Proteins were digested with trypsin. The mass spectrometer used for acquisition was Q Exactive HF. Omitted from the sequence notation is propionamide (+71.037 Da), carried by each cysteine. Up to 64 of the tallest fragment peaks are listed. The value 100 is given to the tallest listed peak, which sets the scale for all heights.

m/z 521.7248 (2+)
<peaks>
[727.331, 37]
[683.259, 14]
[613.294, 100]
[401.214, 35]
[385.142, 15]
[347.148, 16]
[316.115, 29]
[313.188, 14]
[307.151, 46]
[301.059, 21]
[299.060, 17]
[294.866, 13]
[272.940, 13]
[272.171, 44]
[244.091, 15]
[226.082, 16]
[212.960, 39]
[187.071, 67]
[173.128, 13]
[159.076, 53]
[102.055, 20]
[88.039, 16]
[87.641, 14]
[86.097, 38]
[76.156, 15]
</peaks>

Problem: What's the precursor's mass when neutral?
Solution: 1041.435 Da, where the mass equals 2 times (m/z − 1.00728).

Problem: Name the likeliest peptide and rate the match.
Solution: DAENPDEPR
Certainty: 99%

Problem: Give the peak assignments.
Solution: {"272.171": "y2 +PR", "401.214": "y3 +E", "613.294": "y5 +PD", "307.151": "y5++", "727.331": "y6 +N", "187.071": "b2 +DA", "316.115": "b3 +E", "88.039": "a1", "159.076": "a2", "226.082": "int(EN-H2O)", "244.091": "int(EN)", "102.055": "imm(E)"}

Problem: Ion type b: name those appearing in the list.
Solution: b2 and b3.